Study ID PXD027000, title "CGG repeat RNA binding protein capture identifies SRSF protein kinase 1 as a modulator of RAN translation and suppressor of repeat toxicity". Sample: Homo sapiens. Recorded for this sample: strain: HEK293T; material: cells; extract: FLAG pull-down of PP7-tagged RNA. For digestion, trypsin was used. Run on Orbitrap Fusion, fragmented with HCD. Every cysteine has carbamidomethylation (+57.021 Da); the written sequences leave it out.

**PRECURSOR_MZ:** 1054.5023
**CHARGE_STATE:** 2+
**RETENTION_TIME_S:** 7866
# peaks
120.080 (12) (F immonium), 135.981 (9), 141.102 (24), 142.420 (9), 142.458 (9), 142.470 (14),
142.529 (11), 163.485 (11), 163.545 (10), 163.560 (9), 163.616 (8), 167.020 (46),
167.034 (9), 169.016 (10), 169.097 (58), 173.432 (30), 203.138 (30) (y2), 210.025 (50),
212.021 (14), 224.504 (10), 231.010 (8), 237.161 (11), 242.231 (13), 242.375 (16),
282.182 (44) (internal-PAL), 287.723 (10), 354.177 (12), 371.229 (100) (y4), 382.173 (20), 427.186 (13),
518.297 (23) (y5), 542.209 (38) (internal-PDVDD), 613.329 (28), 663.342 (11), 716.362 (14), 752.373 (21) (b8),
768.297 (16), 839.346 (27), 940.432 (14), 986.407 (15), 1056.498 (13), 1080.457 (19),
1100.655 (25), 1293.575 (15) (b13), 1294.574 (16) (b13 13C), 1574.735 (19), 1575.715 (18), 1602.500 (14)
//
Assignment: TDK(+4.03)SSASAPDVDDPEAFPALA
Probability correct: 0.90
Other possibilities: none close
Elemental formula: C90H134[2H]4N22O36; Theoretical neutral mass: 2106.9895 Da; Precursor error: +0.3 ppm; Explained intensity: 31%; Protein match: SERPINE1 mRNA-binding protein 1 (SERBP1, Q8NC51); Protein's organism: Homo sapiens; Precursor neutral mass: 2106.990 Da; Stretches of unproven order: T1-A8, P9-D13, P14-A16, P18-A19, L20-A21